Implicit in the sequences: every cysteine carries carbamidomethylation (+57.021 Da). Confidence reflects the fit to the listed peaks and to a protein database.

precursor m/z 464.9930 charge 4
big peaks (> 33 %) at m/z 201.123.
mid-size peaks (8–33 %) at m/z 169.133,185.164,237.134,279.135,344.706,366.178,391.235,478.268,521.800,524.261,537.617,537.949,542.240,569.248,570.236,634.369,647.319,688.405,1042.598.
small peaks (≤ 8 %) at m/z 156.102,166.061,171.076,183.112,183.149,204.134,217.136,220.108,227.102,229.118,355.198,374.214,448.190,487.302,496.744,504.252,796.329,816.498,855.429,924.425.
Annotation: 391.24 is y3 +PFK; 478.27 is y4 +S; 688.41 is y6 +PI; 344.71 is y6++; 816.50 is y7 +K; 1042.60 is y9 +PE; 521.80 is y9++; 229.12 is b2 +DI; 201.12 is a2; 227.10 is PE internal; 355.20 is PEK internal
Ranked matches:
* DIQSSFHPEKPISPFK (prob. 0.90)
Mods: none
Monoisotopic mass: 1855.9468 Da
Matched intensity: 47%
Cleavages seen: 6 of 15
Source protein: 1-phosphatidylinositol 4,5-bisphosphate phosphodiesterase delta-4 (PLCD4, Q9BRC7)
Position in protein: 610-625
Protein's organism: Homo sapiens
Neutral mass: 1855.943 Da
Order not shown by the fragments: D1-I2, Q3-H7, P8-E9, P11-I12, P14-K16

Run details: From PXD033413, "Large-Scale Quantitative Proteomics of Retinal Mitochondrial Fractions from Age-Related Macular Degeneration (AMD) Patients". Species sampled: Homo sapiens. Sample conditions: material: retinal pigment epithelium, organelle-enriched fraction; clinical group: early AMD (Minnesota Grading System stage 2). Proteins were proteolysed with trypsin. Instrument | Orbitrap Fusion Lumos.